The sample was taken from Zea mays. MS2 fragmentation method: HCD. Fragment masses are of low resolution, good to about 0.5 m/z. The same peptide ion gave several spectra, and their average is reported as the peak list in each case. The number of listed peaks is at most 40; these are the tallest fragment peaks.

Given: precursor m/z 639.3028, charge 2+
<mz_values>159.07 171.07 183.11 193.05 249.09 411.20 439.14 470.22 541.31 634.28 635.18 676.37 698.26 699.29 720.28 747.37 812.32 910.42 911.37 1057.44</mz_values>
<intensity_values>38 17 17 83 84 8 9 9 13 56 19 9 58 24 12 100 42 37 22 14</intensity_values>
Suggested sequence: GYFVLNDM(+15.99)FR (very likely, 90%)
Modifications: oxidation on M8 | Theoretical neutral mass: 1276.5910 Da | Explained intensity: 38% | Bonds covered: 3 of 9
Fragment matches:
193.05,a2
698.26,y5
910.42,y7
699.29,y5 13C
911.37,y7 13C
1057.44,y8
676.37,b6-H2O
439.14,a4